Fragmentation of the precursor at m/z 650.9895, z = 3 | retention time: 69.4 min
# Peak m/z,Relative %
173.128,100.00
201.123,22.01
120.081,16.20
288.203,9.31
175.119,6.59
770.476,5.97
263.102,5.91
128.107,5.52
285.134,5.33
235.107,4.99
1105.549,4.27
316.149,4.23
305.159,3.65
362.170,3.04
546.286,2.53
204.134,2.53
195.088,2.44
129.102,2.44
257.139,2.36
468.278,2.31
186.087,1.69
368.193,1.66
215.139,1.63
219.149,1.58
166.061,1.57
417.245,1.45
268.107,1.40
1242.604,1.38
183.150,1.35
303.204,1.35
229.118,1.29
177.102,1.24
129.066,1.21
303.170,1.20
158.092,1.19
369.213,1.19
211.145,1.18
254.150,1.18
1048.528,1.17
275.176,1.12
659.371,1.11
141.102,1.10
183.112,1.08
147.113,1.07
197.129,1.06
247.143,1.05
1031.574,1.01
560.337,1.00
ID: SLDFVFHGGSGSTLEEIR
Estimated probability: 99%
Modified residues: none; Chemical formula: C86H131N23O29; Calculated monoisotopic mass: 1949.9483 Da; Precursor mass error: -0.8 ppm; Explained intensity: 82%; Cleavages seen: 10 of 17; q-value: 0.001; Measured neutral mass: 1949.947 Da; Residues the ladder does not order: S1-L2, F4-F6, G9-T13
Peak annotations: 120.081 F immonium; 158.092 y1-NH3; 173.128 a2; 175.119 y1; 183.112 b2-H2O; 195.088 internal HG; 197.129 internal TL-H2O; 201.123 b2; 215.139 internal TL; 219.149 internal FV-CO; 229.118 internal LD; 235.107 internal DF-CO; 247.143 internal FV; 257.139 internal FH-CO; 263.102 internal DF; 285.134 internal FH; 288.203 y2; 316.149 b3; 362.170 internal DFV; 417.245 y3; 546.286 y4; 659.371 y5; 1048.528 y10; 1105.549 y11; 1242.604 y12

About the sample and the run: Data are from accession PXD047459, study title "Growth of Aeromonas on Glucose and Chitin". Species listed for the study: Aeromonas bestiarum and Aeromonas rivuli. Conditions of this sample: strain: DSM 13956; material: culture supernatant (secretome); medium: M9 minimal medium with amorphous chitin 0.5 g/L. Proteins were proteolysed with trypsin. Peptides were fragmented with HCD and the spectra were recorded on Q Exactive HF.